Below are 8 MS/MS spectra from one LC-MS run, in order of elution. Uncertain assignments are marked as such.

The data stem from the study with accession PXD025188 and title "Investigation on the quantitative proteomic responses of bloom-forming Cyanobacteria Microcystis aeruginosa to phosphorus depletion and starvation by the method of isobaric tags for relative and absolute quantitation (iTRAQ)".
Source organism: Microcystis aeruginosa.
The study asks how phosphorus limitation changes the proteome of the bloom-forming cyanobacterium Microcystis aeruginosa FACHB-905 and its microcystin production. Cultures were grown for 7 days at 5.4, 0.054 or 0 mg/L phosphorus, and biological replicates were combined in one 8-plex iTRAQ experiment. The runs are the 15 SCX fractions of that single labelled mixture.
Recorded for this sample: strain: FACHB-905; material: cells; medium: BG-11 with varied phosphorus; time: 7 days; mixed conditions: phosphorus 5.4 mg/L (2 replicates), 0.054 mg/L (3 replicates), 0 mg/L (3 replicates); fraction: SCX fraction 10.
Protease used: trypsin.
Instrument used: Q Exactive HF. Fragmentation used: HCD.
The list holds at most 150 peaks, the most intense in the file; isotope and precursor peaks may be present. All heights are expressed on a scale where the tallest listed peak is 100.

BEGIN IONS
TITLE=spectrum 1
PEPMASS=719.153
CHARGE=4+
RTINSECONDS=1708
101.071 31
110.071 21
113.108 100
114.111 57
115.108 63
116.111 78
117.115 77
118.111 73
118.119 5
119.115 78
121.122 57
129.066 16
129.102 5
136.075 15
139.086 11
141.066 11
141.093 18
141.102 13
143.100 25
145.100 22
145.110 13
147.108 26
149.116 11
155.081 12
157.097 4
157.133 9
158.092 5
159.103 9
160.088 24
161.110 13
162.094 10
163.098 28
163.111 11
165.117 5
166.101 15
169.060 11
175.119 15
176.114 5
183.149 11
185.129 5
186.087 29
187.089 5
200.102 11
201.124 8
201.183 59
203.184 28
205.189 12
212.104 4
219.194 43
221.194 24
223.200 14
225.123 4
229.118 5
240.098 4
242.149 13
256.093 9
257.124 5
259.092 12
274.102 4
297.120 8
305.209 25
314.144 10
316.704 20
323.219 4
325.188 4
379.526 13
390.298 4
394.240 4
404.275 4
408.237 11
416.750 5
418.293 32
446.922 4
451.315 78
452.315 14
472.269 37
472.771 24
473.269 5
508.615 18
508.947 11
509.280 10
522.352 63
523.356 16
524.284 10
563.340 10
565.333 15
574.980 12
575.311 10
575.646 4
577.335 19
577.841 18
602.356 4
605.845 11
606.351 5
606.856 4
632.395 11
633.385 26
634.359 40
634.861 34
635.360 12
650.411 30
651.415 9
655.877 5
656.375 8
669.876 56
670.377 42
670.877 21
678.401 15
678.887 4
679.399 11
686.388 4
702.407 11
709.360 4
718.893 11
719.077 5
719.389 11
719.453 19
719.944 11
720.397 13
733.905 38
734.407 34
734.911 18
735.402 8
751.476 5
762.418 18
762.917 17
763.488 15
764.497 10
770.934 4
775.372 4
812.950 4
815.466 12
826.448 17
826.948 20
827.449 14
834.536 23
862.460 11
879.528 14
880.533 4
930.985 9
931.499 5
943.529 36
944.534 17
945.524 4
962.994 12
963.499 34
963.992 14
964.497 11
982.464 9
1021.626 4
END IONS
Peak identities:
101.071,imm Q
110.071,imm H
113.108,reporter
114.111,reporter
115.108,reporter
116.111,reporter
117.115,reporter
118.111,reporter
118.119,reporter
119.115,reporter
121.122,reporter
186.087,internal GGA
187.089,internal GGA 13C
256.093,internal ASD-H2O
257.124,internal GAQ
274.102,internal ASD
305.209,intact tag
314.144,internal QGQ
325.188,internal PLGG
390.298,a1
408.237,b4++
418.293,b1
451.315,y1
452.315,y1 13C
472.269,b5++
472.771,b5++ 13C
473.269,b5++ 13C2
522.352,y2
523.356,y2 13C
565.333,b2
577.335,b7++
577.841,b7++ 13C
602.356,y9-NH3++
605.845,b8++
606.351,b8++ 13C
606.856,b8++ 13C2
633.385,y3-NH3
634.359,b9++
634.861,b9++ 13C
635.360,b9++ 13C2
650.411,y3
651.415,y3 13C
669.876,b10++
670.377,b10++ 13C
670.877,b10++ 13C2
678.401,b3
679.399,b3 13C
733.905,b11++
734.407,b11++ 13C
734.911,b11++ 13C2
751.476,b4-CH4SO
762.418,b12++
762.917,b12++ 13C
763.488,y4
764.497,y4 13C
815.466,b4
826.448,b13++
826.948,b13++ 13C
827.449,b13++ 13C2
834.536,y5
879.528,b5-CH4SO
880.533,b5-CH4SO 13C
943.529,b5
944.534,b5 13C
962.994,b16++
963.499,b16++ 13C
963.992,b16++ 13C2
964.497,b16++ 13C3
Candidate peptides: {"(itraq8)-IM(ox)IHQPLGGAQGQASDIAIQAK(itraq8) picked at isotope +2": "95%"}

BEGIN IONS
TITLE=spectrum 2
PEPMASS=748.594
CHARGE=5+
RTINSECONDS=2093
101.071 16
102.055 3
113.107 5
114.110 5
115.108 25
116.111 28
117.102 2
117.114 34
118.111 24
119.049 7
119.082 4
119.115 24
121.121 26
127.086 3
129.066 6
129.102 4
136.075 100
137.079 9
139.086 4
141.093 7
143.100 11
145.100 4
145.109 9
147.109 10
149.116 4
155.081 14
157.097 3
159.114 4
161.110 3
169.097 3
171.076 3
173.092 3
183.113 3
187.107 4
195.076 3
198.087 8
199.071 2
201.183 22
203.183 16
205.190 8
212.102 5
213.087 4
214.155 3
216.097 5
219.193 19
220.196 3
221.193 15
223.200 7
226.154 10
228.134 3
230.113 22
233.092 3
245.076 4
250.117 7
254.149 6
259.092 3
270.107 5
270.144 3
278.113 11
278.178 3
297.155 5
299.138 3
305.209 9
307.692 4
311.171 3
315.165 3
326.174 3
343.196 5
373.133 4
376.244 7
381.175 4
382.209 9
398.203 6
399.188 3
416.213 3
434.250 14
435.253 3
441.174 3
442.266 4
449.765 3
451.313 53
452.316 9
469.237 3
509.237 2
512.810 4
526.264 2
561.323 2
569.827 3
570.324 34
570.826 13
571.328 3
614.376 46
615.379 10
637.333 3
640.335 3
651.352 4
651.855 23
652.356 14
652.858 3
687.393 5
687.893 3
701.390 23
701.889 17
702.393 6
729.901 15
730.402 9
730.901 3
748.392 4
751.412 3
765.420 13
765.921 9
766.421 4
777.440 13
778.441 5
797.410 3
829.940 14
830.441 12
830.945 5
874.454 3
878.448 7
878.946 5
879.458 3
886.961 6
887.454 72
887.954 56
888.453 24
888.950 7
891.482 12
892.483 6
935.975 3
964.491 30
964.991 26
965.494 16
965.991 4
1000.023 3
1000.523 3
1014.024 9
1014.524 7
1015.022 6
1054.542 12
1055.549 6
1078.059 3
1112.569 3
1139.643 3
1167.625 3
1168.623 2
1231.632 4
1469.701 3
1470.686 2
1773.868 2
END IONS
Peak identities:
101.071,imm Q
102.055,imm E
113.107,reporter
114.110,reporter
115.108,reporter
116.111,reporter
117.102,reporter
117.114,reporter
118.111,reporter
119.115,reporter
121.121,reporter
127.086,internal PG-CO
129.066,internal GA
129.102,internal VG-CO
136.075,imm Y
137.079,imm Y 13C
155.081,internal PG
157.097,internal VG
169.097,internal SV-H2O
187.107,internal SV
198.087,internal QS-H2O
212.102,internal TQ-H2O
213.087,internal DP
216.097,internal QS
228.134,internal VQ
230.113,internal TQ
245.076,internal ED
250.117,internal YN-CO
254.149,internal PGV
270.107,internal DPG
278.113,internal YN
297.155,internal VQS-H2O
305.209,intact tag
307.692,y2++
315.165,internal VQS
343.196,internal TQI
373.133,internal GAED
382.209,internal PGVQ
416.213,internal QSVT
434.250,b1
435.253,b1 13C
441.174,internal YNY
442.266,internal VTQI
451.313,y1
452.316,y1 13C
469.237,internal PGVQS
512.810,b4++
561.323,b5-H2O++
570.324,b5++
570.826,b5++ 13C
571.328,b5++ 13C2
614.376,y2
615.379,y2 13C
651.855,b6++
652.356,b6++ 13C
652.858,b6++ 13C2
701.390,b7++
701.889,b7++ 13C
702.393,b7++ 13C2
729.901,b8++
730.402,b8++ 13C
730.901,b8++ 13C2
765.420,b9++
765.921,b9++ 13C
766.421,b9++ 13C2
777.440,y3
778.441,y3 13C
829.940,b10++
830.441,b10++ 13C
830.945,b10++ 13C2
874.454,y4-NH3
878.448,b11-H2O++
878.946,b11-H2O++ 13C
887.454,b11++
887.954,b11++ 13C
888.453,b11++ 13C2
888.950,b11++ 13C3
891.482,y4
892.483,y4 13C
935.975,b12++
964.491,b13++
964.991,b13++ 13C
965.494,b13++ 13C2
965.991,b13++ 13C3
1014.024,b14++
1014.524,b14++ 13C
1015.022,b14++ 13C2
1054.542,y5
1055.549,y5 13C
1078.059,b15++
1112.569,b16-H2O++
1139.643,b5
1167.625,y6
1168.623,y6 13C
Candidate peptides: {"(itraq8)-ETGK(itraq8)DYVGAEDPGVQSVTQIYNYYK(itraq8) picked at isotope +2": "95%"}

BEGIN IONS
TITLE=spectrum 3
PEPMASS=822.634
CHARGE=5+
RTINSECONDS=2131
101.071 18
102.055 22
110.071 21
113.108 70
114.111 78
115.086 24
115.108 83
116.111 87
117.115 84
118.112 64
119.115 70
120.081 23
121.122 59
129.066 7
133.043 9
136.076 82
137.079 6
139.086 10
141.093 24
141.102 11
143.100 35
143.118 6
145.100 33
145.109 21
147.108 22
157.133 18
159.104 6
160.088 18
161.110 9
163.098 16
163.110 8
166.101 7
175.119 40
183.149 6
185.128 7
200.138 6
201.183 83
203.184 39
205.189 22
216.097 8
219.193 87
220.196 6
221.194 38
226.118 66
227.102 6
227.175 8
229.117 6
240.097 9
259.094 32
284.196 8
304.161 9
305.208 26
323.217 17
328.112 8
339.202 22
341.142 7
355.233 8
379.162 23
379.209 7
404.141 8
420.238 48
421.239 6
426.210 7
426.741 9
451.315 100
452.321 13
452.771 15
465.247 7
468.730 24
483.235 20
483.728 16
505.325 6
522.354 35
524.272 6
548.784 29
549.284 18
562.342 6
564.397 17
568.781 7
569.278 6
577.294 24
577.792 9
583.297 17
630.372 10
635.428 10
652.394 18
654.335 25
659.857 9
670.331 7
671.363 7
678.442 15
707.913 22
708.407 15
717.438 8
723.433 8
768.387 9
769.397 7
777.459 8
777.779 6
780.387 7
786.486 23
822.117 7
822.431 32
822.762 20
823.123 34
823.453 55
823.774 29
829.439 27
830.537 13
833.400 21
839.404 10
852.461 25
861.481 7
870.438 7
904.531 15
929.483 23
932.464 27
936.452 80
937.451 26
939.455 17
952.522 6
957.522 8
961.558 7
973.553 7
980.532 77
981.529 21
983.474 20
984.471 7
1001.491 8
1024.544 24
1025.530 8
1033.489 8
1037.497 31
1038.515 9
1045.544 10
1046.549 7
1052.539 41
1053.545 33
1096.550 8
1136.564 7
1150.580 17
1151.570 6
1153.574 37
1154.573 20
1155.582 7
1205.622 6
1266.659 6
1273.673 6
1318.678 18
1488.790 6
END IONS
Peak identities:
102.055,imm E
113.108,reporter
114.111,reporter
115.108,reporter
116.111,reporter
117.115,reporter
118.112,reporter
119.115,reporter
121.122,reporter
136.076,imm Y
137.079,imm Y 13C
284.196,internal LGI
305.208,intact tag
328.112,internal PDD
341.142,internal PEN
355.233,internal GILA
404.141,internal SSND
420.238,b1
421.239,b1 13C
451.315,y1
452.321,y1 13C
452.771,y5++
564.397,y2
583.297,b2
654.335,b3
678.442,y3
768.387,b4
769.397,b4 13C
822.431,precursor^5
904.531,y5
957.522,y11++
973.553,y6-H2O
983.474,b6
984.471,b6 13C
1096.550,b7
1136.564,b8-NH3
1153.574,b8
1154.573,b8 13C
1155.582,b8 13C2
1266.659,b9
1318.678,y9
Candidate peptides: {"(itraq8)-DYANTNLGILAISSNDVEK(itraq8)YPDDSPENLK(itraq8) picked at isotope +1": "80%", "(itraq8)-DYANTNLGILAISSN(deam)DVEK(itraq8)YPDDSPENLK(itraq8)": "10%"}
Either deamidation, or the instrument picked a heavier isotope.

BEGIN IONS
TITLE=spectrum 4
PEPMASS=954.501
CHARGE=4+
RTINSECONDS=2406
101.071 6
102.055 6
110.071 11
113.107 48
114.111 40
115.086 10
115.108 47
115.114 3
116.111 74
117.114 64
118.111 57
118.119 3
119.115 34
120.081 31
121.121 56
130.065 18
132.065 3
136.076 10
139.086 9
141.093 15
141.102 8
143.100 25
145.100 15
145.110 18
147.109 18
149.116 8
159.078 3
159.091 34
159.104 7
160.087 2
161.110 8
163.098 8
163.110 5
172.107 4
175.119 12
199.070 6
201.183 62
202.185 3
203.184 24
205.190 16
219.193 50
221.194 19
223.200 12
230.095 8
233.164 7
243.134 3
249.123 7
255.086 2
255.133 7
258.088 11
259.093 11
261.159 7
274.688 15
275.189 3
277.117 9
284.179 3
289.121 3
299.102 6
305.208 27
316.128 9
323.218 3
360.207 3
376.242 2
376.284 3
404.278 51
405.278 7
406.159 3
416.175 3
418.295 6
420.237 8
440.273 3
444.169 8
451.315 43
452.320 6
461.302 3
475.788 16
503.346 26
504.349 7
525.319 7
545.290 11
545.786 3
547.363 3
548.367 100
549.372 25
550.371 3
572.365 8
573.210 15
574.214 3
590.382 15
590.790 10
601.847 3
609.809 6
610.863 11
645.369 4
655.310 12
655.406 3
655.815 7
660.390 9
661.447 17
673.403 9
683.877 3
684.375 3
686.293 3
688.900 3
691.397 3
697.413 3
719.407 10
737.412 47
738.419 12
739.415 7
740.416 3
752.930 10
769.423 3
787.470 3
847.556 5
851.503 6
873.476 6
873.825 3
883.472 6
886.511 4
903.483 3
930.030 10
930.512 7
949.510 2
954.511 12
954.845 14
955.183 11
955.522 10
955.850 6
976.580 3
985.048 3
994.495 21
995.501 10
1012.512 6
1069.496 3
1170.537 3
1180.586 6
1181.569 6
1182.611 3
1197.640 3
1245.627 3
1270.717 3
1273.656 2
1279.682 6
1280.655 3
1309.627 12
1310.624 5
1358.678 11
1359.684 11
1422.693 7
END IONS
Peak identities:
101.071,imm Q
102.055,imm E
113.107,reporter
114.111,reporter
115.108,reporter
115.114,reporter
116.111,reporter
117.114,reporter
118.111,reporter
118.119,reporter
119.115,reporter
121.121,reporter
136.076,imm Y
159.091,imm W
274.688,y2++
275.189,y2++ 13C
305.208,intact tag
376.284,a1
404.278,b1
405.278,b1 13C
406.159,internal FEE
416.175,internal EQSA
444.169,internal PC(cam)W
451.315,y1
452.320,y1 13C
503.346,b2
504.349,b2 13C
548.367,y2
549.372,y2 13C
550.371,y2 13C2
572.365,b3-H2O
573.210,internal PC(cam)WE
574.214,internal PC(cam)WE 13C
590.382,b3
661.447,y3
686.293,internal PC(cam)WEL
719.407,b4-H2O
737.412,b4
738.419,b4 13C
847.556,y5
886.511,y10++
930.030,y11++
976.580,y6
985.048,y12-H2O++
994.495,b6
995.501,b6 13C
1180.586,b7
1309.627,b8
1310.624,b8 13C
1422.693,b9
Candidate peptides: {"(itraq8)-VVSM(ox)PC(cam)WELFEEQSAEYK(itraq8)ESVLPK(itraq8) picked at isotope +1": "95%"}

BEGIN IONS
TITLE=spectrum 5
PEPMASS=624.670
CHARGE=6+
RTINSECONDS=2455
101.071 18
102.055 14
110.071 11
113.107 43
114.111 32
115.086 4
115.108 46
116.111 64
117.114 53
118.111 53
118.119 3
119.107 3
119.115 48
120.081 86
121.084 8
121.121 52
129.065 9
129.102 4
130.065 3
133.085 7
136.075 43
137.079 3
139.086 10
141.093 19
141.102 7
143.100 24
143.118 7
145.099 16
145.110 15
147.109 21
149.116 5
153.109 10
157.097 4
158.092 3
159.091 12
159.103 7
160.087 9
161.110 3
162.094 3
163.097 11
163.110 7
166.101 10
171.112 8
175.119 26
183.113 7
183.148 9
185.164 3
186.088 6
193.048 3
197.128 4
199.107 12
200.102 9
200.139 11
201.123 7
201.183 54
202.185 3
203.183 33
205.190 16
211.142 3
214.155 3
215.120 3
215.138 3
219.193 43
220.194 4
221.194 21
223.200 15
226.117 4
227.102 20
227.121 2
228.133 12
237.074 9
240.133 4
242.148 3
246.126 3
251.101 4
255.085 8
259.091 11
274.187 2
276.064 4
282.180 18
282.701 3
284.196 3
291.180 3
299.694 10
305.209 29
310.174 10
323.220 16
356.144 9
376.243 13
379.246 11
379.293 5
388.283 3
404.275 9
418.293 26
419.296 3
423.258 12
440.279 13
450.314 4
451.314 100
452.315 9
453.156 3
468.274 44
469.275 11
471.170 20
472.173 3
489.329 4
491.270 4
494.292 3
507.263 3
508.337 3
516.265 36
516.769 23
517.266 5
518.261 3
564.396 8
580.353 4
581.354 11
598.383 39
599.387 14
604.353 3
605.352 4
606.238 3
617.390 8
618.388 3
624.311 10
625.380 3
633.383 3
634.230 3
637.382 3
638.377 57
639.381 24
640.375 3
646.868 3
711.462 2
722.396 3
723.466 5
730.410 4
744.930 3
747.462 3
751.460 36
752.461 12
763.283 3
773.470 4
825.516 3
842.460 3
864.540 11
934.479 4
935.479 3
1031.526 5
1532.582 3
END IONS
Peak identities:
101.071,imm Q
102.055,imm E
113.107,reporter
114.111,reporter
115.108,reporter
116.111,reporter
117.114,reporter
118.111,reporter
118.119,reporter
119.107,reporter
119.115,reporter
121.121,reporter
136.075,imm Y
137.079,imm Y 13C
284.196,internal IGI
291.180,y2-NH3++
299.694,y2++
305.209,intact tag
356.144,internal PEE
440.279,a1
451.314,y1
452.315,y1 13C
468.274,b1
469.275,b1 13C
471.170,internal PEED
472.173,internal PEED 13C
581.354,b2
598.383,y2
599.387,y2 13C
605.352,internal GK(itraq8)D
634.230,internal PEEDY
638.377,b3
639.381,b3 13C
711.462,y3
723.466,a4
751.460,b4
752.461,b4 13C
825.516,y4
864.540,b5
Candidate peptides: {"(itraq8)-YIGILPEEDYEQGK(itraq8)DC(cam)IN(deam)GINIFK(itraq8) picked at isotope +1": "55%", "(itraq8)-YIGILPEEDYEQGK(itraq8)DC(cam)INGINIFK(itraq8) picked at isotope +2": "10%", "(itraq8)-YIGILPEEDYEQGK(itraq8)DC(cam)INGIN(deam)IFK(itraq8) picked at isotope +1": "10%", "other": "25%"}
Either deamidation, or the instrument picked a heavier isotope.

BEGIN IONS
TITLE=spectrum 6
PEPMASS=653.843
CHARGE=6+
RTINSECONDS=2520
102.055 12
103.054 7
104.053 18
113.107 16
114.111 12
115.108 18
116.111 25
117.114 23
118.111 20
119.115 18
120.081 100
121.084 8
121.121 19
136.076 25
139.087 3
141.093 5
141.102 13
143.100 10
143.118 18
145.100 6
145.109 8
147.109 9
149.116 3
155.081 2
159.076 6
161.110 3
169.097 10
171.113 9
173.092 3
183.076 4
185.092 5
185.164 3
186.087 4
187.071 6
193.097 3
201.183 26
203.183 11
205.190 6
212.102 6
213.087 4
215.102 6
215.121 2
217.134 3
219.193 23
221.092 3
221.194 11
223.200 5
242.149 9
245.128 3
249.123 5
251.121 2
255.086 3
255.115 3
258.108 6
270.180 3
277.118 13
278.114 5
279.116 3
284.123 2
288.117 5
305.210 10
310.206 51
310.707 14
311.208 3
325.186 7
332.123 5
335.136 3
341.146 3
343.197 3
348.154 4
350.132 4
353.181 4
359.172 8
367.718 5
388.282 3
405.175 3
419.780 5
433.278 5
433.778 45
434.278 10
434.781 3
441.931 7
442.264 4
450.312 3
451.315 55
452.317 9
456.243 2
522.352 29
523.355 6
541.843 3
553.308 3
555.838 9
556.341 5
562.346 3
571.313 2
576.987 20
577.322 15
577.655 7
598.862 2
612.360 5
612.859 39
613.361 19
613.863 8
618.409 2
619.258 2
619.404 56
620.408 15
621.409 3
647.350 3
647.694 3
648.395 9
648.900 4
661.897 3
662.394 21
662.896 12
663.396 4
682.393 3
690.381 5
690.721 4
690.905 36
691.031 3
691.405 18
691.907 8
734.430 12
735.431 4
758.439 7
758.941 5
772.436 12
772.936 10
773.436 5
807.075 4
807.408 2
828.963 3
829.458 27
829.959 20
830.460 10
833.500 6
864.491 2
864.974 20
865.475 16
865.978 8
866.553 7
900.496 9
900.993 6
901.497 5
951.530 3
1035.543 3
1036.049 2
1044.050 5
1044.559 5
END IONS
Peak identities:
102.055,imm E
104.053,imm M
113.107,reporter
114.111,reporter
115.108,reporter
116.111,reporter
117.114,reporter
118.111,reporter
119.115,reporter
121.121,reporter
136.076,imm Y
141.102,internal PA-CO
143.118,internal GI-CO
155.081,internal AT-H2O
159.076,internal TG
169.097,internal PA
171.113,internal GI
173.092,internal AT
185.092,internal DP-CO
186.087,internal NA
187.071,internal GE
193.097,internal GY-CO
213.087,internal DP
215.102,internal VD
217.134,internal PF-CO
221.092,internal GY
242.149,internal AGI
245.128,internal PF
249.123,internal EF-CO
251.121,internal MF-CO
258.108,internal EAG
270.180,internal GIV
277.118,internal EF
279.116,internal MF
284.123,internal DPA
288.117,internal TGE
305.210,intact tag
310.206,y3++
310.707,y3++ 13C
311.208,y3++ 13C2
332.123,internal FSD-H2O
348.154,internal FEA
350.132,internal FSD
359.172,internal PFN
367.718,y4++
405.175,internal FEAG
433.778,b2++
434.278,b2++ 13C
434.781,b2++ 13C2
451.315,y1
452.317,y1 13C
522.352,y2
523.355,y2 13C
555.838,b4++
556.341,b4++ 13C
612.859,b5++
613.361,b5++ 13C
613.863,b5++ 13C2
619.404,y3
620.408,y3 13C
621.409,y3 13C2
662.394,b6++
662.896,b6++ 13C
663.396,b6++ 13C2
682.393,b7-NH3++
690.905,b7++
691.405,b7++ 13C
691.907,b7++ 13C2
734.430,y4
735.431,y4 13C
772.436,b8++
772.936,b8++ 13C
773.436,b8++ 13C2
829.458,b9++
829.959,b9++ 13C
830.460,b9++ 13C2
833.500,y5
864.974,b10++
865.475,b10++ 13C
865.978,b10++ 13C2
866.553,b2
900.496,b11++
900.993,b11++ 13C
901.497,b11++ 13C2
1035.543,b14-NH3++
1036.049,b14-NH3++ 13C
1044.050,b14++
1044.559,b14++ 13C
Candidate peptides: {"(itraq8)-EK(itraq8)PFNVGYNAATGEFSDMFEAGIVDPAK(itraq8) picked at isotope +1": "99%"}

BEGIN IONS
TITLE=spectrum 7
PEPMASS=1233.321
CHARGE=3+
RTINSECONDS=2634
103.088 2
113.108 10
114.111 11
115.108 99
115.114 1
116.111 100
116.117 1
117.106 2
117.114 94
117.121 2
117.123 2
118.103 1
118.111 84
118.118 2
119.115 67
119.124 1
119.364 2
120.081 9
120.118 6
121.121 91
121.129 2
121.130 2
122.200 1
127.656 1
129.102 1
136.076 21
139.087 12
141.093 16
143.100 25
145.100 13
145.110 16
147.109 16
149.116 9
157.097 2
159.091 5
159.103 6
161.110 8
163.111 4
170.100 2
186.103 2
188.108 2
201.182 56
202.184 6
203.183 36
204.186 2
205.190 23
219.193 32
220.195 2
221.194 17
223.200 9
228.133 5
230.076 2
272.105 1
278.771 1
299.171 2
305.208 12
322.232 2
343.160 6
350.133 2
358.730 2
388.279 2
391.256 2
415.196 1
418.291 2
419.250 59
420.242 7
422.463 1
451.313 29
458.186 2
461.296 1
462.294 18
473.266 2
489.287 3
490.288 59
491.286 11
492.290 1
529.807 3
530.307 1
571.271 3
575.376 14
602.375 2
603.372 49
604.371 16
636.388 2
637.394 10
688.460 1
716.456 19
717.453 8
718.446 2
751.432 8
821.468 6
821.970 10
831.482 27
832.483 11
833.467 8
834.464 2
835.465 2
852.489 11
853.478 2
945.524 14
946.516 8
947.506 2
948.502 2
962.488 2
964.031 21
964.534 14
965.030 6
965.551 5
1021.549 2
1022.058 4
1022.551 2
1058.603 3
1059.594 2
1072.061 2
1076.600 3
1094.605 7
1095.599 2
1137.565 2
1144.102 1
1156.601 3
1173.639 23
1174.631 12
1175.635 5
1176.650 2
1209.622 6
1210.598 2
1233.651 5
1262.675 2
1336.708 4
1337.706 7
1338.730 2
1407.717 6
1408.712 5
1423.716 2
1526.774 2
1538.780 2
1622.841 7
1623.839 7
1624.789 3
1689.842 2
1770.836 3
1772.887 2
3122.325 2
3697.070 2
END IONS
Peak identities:
113.108,reporter
114.111,reporter
115.108,reporter
115.114,reporter
116.111,reporter
116.117,reporter
117.106,reporter
117.114,reporter
117.121,reporter
118.103,reporter
118.111,reporter
118.118,reporter
119.115,reporter
120.118,reporter
121.121,reporter
136.076,imm Y
159.091,imm W
228.133,internal NL
230.076,internal DN
305.208,intact tag
343.160,internal IDN
350.133,internal DYA
391.256,a1
419.250,b1
451.313,y1
458.186,internal DNLD
462.294,a2
473.266,b2-NH3
490.288,b2
575.376,a3
603.372,b3
604.371,b3 13C
637.394,y2
688.460,a4
716.456,b4
717.453,b4 13C
751.432,y3
821.468,y8++
821.970,y8++ 13C
831.482,b5
832.483,b5 13C
852.489,y4
945.524,b6
964.031,y11++
964.534,y11++ 13C
965.030,y11++ 13C2
965.551,y5
1021.549,y12++
1022.058,y12++ 13C
1022.551,y12++ 13C2
1058.603,b7
1072.061,y13++
1076.600,y6-H2O
1094.605,y6
1095.599,y6 13C
1156.601,b8-NH3
1173.639,b8
1209.622,y7
1262.675,y16++
1336.708,b9
1337.706,b9 13C
1407.717,b10
1408.712,b10 13C
1538.780,y21-H2O++
Candidate peptides: {"(itraq8)-NAIIDNLDYAFTN(deam)GIDK(itraq8)DEITNWK(itraq8) picked at isotope +1": "90%"}

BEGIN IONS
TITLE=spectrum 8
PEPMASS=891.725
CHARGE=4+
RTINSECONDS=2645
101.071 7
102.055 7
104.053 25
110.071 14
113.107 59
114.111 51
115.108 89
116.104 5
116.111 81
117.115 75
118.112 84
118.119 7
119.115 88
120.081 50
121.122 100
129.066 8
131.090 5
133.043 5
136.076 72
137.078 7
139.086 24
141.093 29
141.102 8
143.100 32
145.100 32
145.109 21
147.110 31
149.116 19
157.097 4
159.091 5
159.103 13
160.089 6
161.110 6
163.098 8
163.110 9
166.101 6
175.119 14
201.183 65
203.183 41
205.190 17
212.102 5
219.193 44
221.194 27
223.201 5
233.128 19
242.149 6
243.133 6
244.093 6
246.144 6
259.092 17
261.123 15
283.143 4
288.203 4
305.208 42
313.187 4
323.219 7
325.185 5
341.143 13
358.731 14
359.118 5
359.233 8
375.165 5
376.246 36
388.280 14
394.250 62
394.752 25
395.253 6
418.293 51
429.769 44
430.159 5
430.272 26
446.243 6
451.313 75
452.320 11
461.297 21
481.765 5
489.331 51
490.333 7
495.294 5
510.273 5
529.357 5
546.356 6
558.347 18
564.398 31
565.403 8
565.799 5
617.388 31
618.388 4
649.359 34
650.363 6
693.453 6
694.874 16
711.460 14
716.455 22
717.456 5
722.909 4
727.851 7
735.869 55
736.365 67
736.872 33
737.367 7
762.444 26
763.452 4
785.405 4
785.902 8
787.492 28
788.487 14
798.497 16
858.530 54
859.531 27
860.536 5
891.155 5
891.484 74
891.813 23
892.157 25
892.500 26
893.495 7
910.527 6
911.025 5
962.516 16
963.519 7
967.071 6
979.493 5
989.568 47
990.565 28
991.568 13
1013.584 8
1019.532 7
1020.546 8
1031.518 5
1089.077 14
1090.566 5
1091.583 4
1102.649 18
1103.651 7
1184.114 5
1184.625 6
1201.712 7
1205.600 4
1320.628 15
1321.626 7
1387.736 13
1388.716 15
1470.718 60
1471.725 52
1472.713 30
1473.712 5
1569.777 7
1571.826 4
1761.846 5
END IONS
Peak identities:
101.071,imm Q
102.055,imm E
113.107,reporter
114.111,reporter
115.108,reporter
116.104,reporter
116.111,reporter
117.115,reporter
118.112,reporter
118.119,reporter
119.115,reporter
121.122,reporter
133.043,imm C(cam)
136.076,imm Y
137.078,imm Y 13C
305.208,intact tag
359.118,internal GADD
375.165,internal PYN
418.293,b1
451.313,y1
452.320,y1 13C
489.331,b2
490.333,b2 13C
564.398,y2
565.403,y2 13C
649.359,b3
650.363,b3 13C
693.453,y3-H2O
711.460,y3
762.444,b4
763.452,b4 13C
798.497,y4
910.527,y10++
911.025,y10++ 13C
962.516,b6
963.519,b6 13C
967.071,y11++
1013.584,y6
1019.532,b7
1090.566,b8
1205.600,b9
1320.628,b10
1321.626,b10 13C
1387.736,y9
Candidate peptides: {"(itraq8)-LAC(cam)LEAGADDYFLK(itraq8)PYNSQSFLK(itraq8) picked at isotope +1": "60%", "(itraq8)-LAC(cam)LEAGADDYFLK(itraq8)PYN(deam)SQSFLK(itraq8)": "35%"}
Either deamidation, or the instrument picked a heavier isotope.